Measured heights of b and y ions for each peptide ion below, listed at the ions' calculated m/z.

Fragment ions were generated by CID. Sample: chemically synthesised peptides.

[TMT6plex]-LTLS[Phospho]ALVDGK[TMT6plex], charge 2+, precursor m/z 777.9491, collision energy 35
(343.254,10) <b1>
(376.276,7) <y1>
(433.297,100) <y2>
(444.302,9) <b2>
(548.324,19) <y3>
(557.386,14) <b3>
(647.393,20) <y4>
(724.384,1) <b4>
(760.477,18) <y5>
(795.422,1) <b5>
(831.514,34) <y6>
(908.506,11) <b6>
(998.512,7) <y7>
(1007.574,13) <b7>
(1111.596,2) <y8>
(1122.601,43) <b8>
(1179.622,2) <b9>
(1212.644,4) <y9>

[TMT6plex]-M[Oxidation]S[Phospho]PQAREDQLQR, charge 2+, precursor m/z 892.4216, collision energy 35
(303.178,2) <y2>
(377.206,5) <b1>
(416.262,3) <y3>
(508.268,2) <y8(2+)>
(544.320,78) <y4>
(563.252,3) <b7(2+)>
(572.297,2) <y9(2+)>
(620.823,7) <y10(2+)>
(641.257,8) <b3>
(659.347,13) <y5>
(684.794,1) <b9(2+)>
(704.322,14) <y11(2+)>
(741.336,4) <b10(2+)>
(769.315,10) <b4>
(788.390,8) <y6>
(805.366,4) <b11(2+)>
(840.352,14) <b5>
(944.491,7) <y7>
(996.454,3) <b6>
(1015.528,10) <y8>
(1125.496,6) <b7>
(1143.587,7) <y9>
(1240.523,100) <b8>
(1368.582,3) <b9>
(1407.638,3) <y11>
(1481.666,1) <b10>
(1609.724,6) <b11>

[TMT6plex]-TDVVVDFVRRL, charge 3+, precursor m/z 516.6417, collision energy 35
(272.190,2) <y4(2+)>
(288.203,4) <y2>
(331.218,2) <b1>
(345.724,100) <y5(2+)>
(403.238,6) <y6(2+)>
(444.304,6) <y3>
(446.245,42) <b2>
(452.772,3) <y7(2+)>
(502.306,28) <y8(2+)>
(543.373,1) <y4>
(545.313,32) <b3>
(551.840,62) <y9(2+)>
(609.354,5) <y10(2+)>
(630.861,16) <b9(2+)>
(644.382,42) <b4>
(690.441,4) <y5>
(743.450,7) <b5>
(805.468,1) <y6>
(858.477,66) <b6>

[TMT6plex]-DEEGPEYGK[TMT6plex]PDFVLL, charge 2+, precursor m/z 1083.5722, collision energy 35
(345.197,4) <b1>
(474.240,4) <b2>
(603.282,9) <b3>
(660.304,4) <b4>
(703.403,2) <y6>
(732.375,21) <b9(2+)>
(757.357,1) <b5>
(780.901,1) <b10(2+)>
(838.414,100) <b11(2+)>
(886.399,10) <b6>
(911.949,29) <b12(2+)>
(961.483,54) <b13(2+)>
(1018.025,50) <b14(2+)>
(1049.463,8) <b7>
(1060.660,3) <y7>
(1106.484,2) <b8>
(1117.682,5) <y8>
(1280.745,6) <y9>
(1463.742,8) <b9>
(1506.841,2) <y11>
(1563.862,7) <y12>
(1692.905,2) <y13>
(1821.947,2) <y14>
(1822.890,2) <b12>

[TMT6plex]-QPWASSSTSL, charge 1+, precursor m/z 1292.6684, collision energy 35
(358.229,5) <b1>
(407.214,2) <y4>
(455.282,6) <b2>
(494.246,5) <y5>
(581.278,10) <y6>
(641.361,52) <b3>
(652.315,8) <y7>
(712.398,76) <b4>
(799.430,43) <b5>
(838.394,3) <y8>
(886.462,32) <b6>
(935.447,100) <y9>
(973.494,31) <b7>
(1074.542,31) <b8>
(1161.574,21) <b9>

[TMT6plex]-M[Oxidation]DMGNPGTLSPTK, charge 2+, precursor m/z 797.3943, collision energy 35
(248.160,9) <y2>
(323.692,5) <y6(2+)>
(345.213,91) <y3>
(352.203,12) <y7(2+)>
(377.206,9) <b1>
(400.729,2) <y8(2+)>
(432.245,74) <y4>
(486.261,3) <y10(2+)>
(492.233,3) <b2>
(545.329,46) <y5>
(551.782,5) <y11(2+)>
(609.295,17) <y12(2+)>
(623.273,5) <b3>
(646.377,20) <y6>
(680.294,7) <b4>
(703.398,88) <y7>
(800.451,8) <y8>
(891.390,12) <b6>
(914.494,3) <y9>
(948.412,11) <b7>
(971.516,17) <y10>
(1049.459,62) <b8>
(1102.556,5) <y11>
(1162.543,100) <b9>
(1217.583,11) <y12>
(1249.575,96) <b10>
(1346.628,23) <b11>
(1447.676,3) <b12>

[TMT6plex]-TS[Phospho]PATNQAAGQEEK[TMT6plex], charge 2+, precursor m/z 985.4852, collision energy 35
(331.218,5) <b1>
(376.276,33) <y1>
(481.261,4) <y7(2+)>
(498.216,31) <b2>
(505.318,19) <y2>
(545.291,1) <y8(2+)>
(595.269,3) <b3>
(602.312,7) <y9(2+)>
(634.361,17) <y3>
(652.836,4) <y10(2+)>
(666.306,11) <b4>
(688.354,4) <y11(2+)>
(736.881,7) <y12(2+)>
(762.419,14) <y4>
(767.354,9) <b5>
(819.441,31) <y5>
(820.380,13) <y13(2+)>
(881.397,16) <b6>
(890.478,44) <y6>
(961.515,22) <y7>
(1009.455,12) <b7>
(1080.492,11) <b8>
(1089.574,22) <y8>
(1151.530,9) <b9>
(1203.617,20) <y9>
(1208.551,4) <b10>
(1304.664,18) <y10>
(1336.610,3) <b11>
(1375.702,1) <y11>
(1465.652,8) <b12>
(1472.754,100) <y12>
(1594.695,10) <b13>
(1639.753,1) <y13>

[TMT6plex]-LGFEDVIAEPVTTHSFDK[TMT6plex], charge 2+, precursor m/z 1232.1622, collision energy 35
(376.276,19) <y1>
(400.276,2) <b2>
(491.303,3) <y2>
(547.344,8) <b3>
(638.371,5) <y3>
(676.387,14) <b4>
(725.403,16) <y4>
(787.425,1) <y12(2+)>
(791.414,86) <b5>
(862.462,21) <y5>
(869.964,1) <b14(2+)>
(890.482,48) <b6>
(958.994,1) <y15(2+)>
(963.510,14) <y6>
(987.015,1) <b16(2+)>
(1003.566,58) <b7>
(1032.528,1) <y16(2+)>
(1044.528,9) <b17(2+)>
(1061.039,2) <y17(2+)>
(1064.557,22) <y7>
(1074.603,40) <b8>
(1163.626,4) <y8>
(1203.646,100) <b9>
(1260.679,100) <y9>
(1300.699,3) <b10>
(1389.721,19) <y10>
(1399.767,11) <b11>
(1460.758,31) <y11>
(1500.815,4) <b12>
(1573.842,21) <y12>
(1601.862,1) <b13>
(1672.911,29) <y13>
(1738.921,4) <b14>
(1787.938,7) <y14>
(1916.980,2) <y15>
(1973.022,1) <b16>

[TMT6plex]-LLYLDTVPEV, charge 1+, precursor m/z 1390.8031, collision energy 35
(456.338,2) <b2>
(619.402,6) <b3>
(732.486,7) <b4>
(847.513,26) <b5>
(948.560,30) <b6>
(1047.629,100) <b7>
(1048.556,5) <y9>
(1144.682,2) <b8>
(1273.724,7) <b9>